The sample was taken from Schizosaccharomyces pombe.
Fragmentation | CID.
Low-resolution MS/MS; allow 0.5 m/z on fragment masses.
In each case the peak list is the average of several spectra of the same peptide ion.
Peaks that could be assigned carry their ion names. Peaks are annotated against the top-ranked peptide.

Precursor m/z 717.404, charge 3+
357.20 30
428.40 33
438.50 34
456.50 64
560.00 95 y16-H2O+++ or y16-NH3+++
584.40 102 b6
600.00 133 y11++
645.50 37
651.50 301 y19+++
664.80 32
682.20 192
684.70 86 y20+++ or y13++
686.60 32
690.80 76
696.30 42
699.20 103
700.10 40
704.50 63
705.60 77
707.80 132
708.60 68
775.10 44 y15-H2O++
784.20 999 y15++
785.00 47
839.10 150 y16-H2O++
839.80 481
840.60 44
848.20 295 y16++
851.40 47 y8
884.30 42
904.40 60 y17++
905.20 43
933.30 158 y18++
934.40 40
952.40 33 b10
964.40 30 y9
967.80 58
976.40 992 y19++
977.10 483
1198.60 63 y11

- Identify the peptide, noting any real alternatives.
  VVSGIQPTGIPHIGNYLGSLK
Assignment confidence: firm, 99%

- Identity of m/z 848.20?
  Identity of m/z 848.20: y16++ - the last 16 residues (QPTGIPHIGNYLGSLK), charge 2+.